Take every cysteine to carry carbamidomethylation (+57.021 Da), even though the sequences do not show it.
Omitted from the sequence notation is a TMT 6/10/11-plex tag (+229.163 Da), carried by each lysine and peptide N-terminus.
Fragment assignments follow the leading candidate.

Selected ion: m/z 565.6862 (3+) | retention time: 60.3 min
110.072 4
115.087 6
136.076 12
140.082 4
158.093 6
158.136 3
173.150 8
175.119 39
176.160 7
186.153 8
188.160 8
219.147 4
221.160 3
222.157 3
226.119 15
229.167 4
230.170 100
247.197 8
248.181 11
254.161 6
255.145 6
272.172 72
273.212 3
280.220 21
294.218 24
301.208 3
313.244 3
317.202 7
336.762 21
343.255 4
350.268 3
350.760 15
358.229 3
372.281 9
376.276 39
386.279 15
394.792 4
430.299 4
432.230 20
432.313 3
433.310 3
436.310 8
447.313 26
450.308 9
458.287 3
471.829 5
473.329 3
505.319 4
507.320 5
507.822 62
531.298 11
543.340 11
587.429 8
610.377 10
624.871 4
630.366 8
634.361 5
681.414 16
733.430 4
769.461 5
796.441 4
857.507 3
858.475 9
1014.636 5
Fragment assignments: 376.276 y1 +K; 447.313 y2 +A; 610.377 y3 +Y; 681.414 y4 +A; 796.441 y5 +D; 587.429 b1 +K; 294.218 b1²⁺; 350.760 b2²⁺ +I; 386.279 b3²⁺ +A; 450.308 b4²⁺ +Q; 1014.636 b5 +D; 507.822 b5²⁺; 543.340 b6²⁺ +A; 624.871 b7²⁺ +Y; 136.076 Y immonium; 230.170 cleaved tag
Call: KIAQDAYAK (firm)
Modifications: only the fixed ones; Formula: C69[13C]12H134N15[15N]3O20; Intensity explained: 47%; Observed mass: 1694.037 Da

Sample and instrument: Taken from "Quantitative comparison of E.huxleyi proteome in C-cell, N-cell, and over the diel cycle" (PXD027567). The sample under study is from Emiliania huxleyi. Proteolytic enzyme: trypsin. These are HCD spectra acquired on Q Exactive HF.